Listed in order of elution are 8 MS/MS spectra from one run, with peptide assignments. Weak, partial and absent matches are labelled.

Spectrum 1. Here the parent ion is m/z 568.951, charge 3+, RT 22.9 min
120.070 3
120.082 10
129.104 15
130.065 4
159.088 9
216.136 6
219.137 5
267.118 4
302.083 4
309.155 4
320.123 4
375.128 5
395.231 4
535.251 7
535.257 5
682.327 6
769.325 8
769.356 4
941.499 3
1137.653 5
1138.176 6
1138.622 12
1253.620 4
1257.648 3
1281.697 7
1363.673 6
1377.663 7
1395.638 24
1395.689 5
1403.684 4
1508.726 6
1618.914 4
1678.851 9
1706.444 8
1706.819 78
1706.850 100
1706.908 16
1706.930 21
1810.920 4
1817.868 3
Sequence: KSQPPGISSQHFTYQ
How sure: about even, 60%
Labelled peaks: 120.082 -> immonium F, 216.136 -> b(2), 1395.689 -> b(13)

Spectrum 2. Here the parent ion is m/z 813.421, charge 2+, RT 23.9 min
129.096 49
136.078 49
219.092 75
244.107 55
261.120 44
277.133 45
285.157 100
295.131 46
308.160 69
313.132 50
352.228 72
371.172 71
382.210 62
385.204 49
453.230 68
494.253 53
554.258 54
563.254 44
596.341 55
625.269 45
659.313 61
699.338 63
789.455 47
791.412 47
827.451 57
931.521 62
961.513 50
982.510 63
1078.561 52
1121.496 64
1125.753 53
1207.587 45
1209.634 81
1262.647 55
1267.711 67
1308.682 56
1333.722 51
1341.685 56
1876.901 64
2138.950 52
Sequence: GVQPTLAM(ox)PNIAVGQN
How sure: highly likely, 90%
Organism: Homo sapiens
Order not shown by the fragments: G1-Q3, T5-L6, A7-A12, V13-G14, Q15-N16
Labelled peaks: 261.120 -> y(2), 285.157 -> b(3), 382.210 -> b(4), 596.341 -> b(6), 961.513 -> b(10)-CH4SO, 1209.634 -> b(12), 1341.685 -> y(13)

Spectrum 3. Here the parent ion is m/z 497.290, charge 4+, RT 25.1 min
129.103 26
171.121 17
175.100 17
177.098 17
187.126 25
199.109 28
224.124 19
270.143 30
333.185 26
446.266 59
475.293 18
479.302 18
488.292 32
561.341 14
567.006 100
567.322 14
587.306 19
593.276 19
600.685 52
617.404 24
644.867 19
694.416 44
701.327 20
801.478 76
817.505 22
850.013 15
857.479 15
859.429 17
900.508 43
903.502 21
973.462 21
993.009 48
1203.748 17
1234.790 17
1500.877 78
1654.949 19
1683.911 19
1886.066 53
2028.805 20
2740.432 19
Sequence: VSTPTLVEVSRSLGKVGTR
How sure: highly likely, 90%
Organism: Bos taurus
Order not shown by the fragments: V1-S2, E8-R11, S12-V16, G17-R19
Labelled peaks: 199.109 -> TP internal, 270.143 -> b(3)-H2O, 333.185 -> y(3), 567.006 -> y(16) 3+, 600.685 -> y(17) 3+, 644.867 -> y(12) 2+, 694.416 -> y(13) 2+, 801.478 -> y(15) 2+, 817.505 -> y(8), 850.013 -> y(16) 2+, 900.508 -> y(17) 2+, 1500.877 -> y(14)

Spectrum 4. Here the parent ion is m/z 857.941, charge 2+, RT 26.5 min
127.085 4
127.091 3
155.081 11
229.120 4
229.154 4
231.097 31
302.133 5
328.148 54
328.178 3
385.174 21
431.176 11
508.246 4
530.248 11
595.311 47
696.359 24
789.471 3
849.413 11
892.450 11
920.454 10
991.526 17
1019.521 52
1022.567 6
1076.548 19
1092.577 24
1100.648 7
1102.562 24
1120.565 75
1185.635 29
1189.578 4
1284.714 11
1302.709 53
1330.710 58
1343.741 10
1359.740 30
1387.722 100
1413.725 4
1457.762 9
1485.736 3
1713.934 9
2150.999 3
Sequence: SDVEVYRAVTPLGPPD
How sure: almost certain, 99%
Organism: Homo sapiens
Order not shown by the fragments: S1-V3, P11-L12, P15-D16
Labelled peaks: 155.081 -> GP internal, 229.120 -> VE internal, 231.097 -> y(2), 302.133 -> b(3), 328.148 -> y(3), 385.174 -> y(4), 431.176 -> b(4), 530.248 -> b(5), 595.311 -> y(6), 696.359 -> y(7), 849.413 -> b(7), 892.450 -> a(8), 920.454 -> b(8), 991.526 -> a(9), 1019.521 -> b(9), 1022.567 -> y(10), 1092.577 -> a(10), 1102.562 -> b(10)-H2O, 1120.565 -> b(10), 1185.635 -> y(11), 1284.714 -> y(12), 1302.709 -> a(12), 1330.710 -> b(12), 1359.740 -> a(13), 1387.722 -> b(13), 1413.725 -> y(13)

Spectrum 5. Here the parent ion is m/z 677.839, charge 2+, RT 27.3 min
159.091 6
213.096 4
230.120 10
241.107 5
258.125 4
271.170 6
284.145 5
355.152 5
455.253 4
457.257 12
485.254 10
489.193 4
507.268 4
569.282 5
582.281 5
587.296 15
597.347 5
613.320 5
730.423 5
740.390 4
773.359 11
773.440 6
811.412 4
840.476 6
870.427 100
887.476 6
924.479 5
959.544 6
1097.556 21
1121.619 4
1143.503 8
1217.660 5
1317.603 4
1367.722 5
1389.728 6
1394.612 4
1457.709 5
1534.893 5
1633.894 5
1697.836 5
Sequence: WAGGLPWGGRSPGG
How sure: highly likely, 90%
Organism: Homo sapiens
Order not shown by the fragments: W1-A2, G3-L5, P6-W7, G8-G14
Labelled peaks: 159.091 -> immonium W, 258.125 -> b(2), 457.257 -> a(5), 485.254 -> b(5), 569.282 -> y(7)-H2O, 587.296 -> y(7), 870.427 -> y(9), 1097.556 -> y(12)

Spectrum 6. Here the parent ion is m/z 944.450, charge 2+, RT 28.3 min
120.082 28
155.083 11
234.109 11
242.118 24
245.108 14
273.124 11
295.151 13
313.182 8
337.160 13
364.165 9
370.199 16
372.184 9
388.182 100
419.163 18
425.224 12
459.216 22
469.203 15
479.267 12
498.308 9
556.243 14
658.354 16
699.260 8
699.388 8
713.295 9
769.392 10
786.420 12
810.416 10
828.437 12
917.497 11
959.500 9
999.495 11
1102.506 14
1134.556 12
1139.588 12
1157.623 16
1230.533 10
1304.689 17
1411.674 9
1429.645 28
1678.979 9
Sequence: FSDSFFNSAVQKAAPGSQ
How sure: highly likely, 90%
Organism: Homo sapiens
Order not shown by the fragments: F1-V10, K12-A13, P15-G16, S17-Q18
Labelled peaks: 120.082 -> immonium F, 155.083 -> PG internal, 234.109 -> y(2), 273.124 -> y(3)-H2O, 388.182 -> y(4), 419.163 -> b(4)-H2O, 459.216 -> y(5), 658.354 -> y(7), 713.295 -> b(6)-H2O, 769.392 -> y(8)-NH3, 786.420 -> y(8), 1102.506 -> b(10), 1139.588 -> y(12)-H2O, 1230.533 -> b(11), 1411.674 -> b(13)-H2O

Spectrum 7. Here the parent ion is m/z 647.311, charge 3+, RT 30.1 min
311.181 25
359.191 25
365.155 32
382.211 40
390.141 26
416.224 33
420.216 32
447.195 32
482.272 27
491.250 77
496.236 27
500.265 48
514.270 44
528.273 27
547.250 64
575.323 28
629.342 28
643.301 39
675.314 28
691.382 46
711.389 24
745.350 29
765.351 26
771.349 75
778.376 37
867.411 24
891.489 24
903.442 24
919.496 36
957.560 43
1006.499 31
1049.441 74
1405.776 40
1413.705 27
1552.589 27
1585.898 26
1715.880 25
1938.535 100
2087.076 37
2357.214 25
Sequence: DPSTLEQYDLSSLAKSEG
How sure: highly likely, 90%
Organism: Homo sapiens
Order not shown by the fragments: D1-E6, L10-L13, K15-G18
Labelled peaks: 420.216 -> y(4), 491.250 -> y(5), 496.236 -> b(5)-H2O, 528.273 -> PSTLE internal, 643.301 -> b(6), 771.349 -> b(7), 891.489 -> y(9), 1006.499 -> y(10), 1049.441 -> b(9)

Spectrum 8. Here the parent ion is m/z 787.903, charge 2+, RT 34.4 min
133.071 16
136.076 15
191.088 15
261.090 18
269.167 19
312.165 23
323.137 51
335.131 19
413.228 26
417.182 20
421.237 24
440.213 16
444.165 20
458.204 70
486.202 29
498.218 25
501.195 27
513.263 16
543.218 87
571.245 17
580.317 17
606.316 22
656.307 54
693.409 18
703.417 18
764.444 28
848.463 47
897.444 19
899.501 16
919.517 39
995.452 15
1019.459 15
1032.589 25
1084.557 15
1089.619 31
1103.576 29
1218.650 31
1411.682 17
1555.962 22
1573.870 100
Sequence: (pyro)-QPNYGLAIEVTHLH
How sure: highly likely, 90%
Organism: Homo sapiens
Order not shown by the fragments: Q1-N3, I8-H12, L13-H14
Labelled peaks: 136.076 -> immonium Y, 269.167 -> y(2), 323.137 -> b(3), 458.204 -> a(4), 486.202 -> b(4), 543.218 -> b(5), 656.307 -> b(6), 848.463 -> y(7), 919.517 -> y(8), 1032.589 -> y(9), 1089.619 -> y(10)

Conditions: The sample was prepared from Homo sapiens. Recorded for this sample: run type: fraction series; strain: IHW09043; material: HLA-homozygous B lymphoblastoid cells; medium: RPMI with 15% fetal bovine serum and sodium pyruvate; extract: HLA-DQ-bound peptides (SPVL3 antibody affinity eluate); fraction: RP-HPLC fraction 22. Data were acquired on peptides that had not been treated with a protease. The experiment used TripleTOF 5600 as its mass spectrometer.